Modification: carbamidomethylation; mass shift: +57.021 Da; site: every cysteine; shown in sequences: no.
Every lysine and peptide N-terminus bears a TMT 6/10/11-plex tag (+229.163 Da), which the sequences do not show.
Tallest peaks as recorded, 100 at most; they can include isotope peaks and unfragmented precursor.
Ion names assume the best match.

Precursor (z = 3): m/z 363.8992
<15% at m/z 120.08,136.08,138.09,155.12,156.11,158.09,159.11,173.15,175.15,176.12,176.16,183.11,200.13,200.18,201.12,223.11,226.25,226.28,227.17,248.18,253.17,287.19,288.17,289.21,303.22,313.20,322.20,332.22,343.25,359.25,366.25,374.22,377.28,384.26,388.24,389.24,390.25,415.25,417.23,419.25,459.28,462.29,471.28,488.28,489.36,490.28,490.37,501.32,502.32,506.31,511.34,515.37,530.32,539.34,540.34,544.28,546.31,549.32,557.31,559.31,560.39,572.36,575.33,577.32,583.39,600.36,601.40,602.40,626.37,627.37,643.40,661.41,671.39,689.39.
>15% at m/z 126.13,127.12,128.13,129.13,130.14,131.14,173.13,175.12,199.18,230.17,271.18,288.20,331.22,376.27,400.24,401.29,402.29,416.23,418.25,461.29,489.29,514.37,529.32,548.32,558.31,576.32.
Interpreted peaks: reporter ion at 126.13; reporter ion at 127.12; reporter ion at 128.13; reporter ion at 129.13; reporter ion at 130.14; reporter ion at 131.14; y1-NH3 at 158.09; int. SI-CO at 173.13; y1 at 175.12; y1 isotope at 176.12; int. SI-H2O at 183.11; int. II-CO at 199.18; int. II-CO isotope at 200.18; int. SI at 201.12; int. II at 227.17; cleaved tag at 230.17; y2-NH3 at 271.18; y2 at 288.20; y2 isotope at 289.21; a1 at 303.22; b1 at 331.22; b1 isotope at 332.22; y3-NH3 at 384.26; a2 at 390.25; b2-H2O at 400.24; y3 at 401.29; y3 isotope at 402.29; b2 at 418.25; b2 isotope at 419.25; a3 at 461.29; a3 isotope at 462.29; b3-H2O at 471.28; b3 at 489.29; y4 at 514.37; y4 isotope at 515.37; a4 at 548.32; a4 isotope at 549.32; b4-H2O at 558.31; b4-H2O isotope at 559.31; b4 at 576.32; b4 isotope at 577.32; y5-H2O at 583.39; y5 at 601.40; y5 isotope at 602.40; a5 at 661.41; b5-H2O at 671.39; b5 at 689.39
Call: TSASIILR (99%)
PTMs: only the fixed ones
Chemical formula: C45[13C]4H89N12[15N]O14
Calculated monoisotopic mass: 1088.6756 Da
Backbone bonds with an ion: 7 of 7
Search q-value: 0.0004
From protein: T-complex protein 1 subunit alpha (TCP1, P17987)
Location: 371-378
Residues whose order the peaks leave open: none

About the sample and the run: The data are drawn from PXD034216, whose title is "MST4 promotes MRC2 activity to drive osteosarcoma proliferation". In terms of species, the sample is from Homo sapiens. Sample conditions: strain: SaOS-2; material: osteosarcoma cells; tmt mix: MST4 overexpression and empty vector control, three replicates each. The enzyme used for digestion was trypsin. Precursors were fragmented using HCD; instrument: Orbitrap Fusion.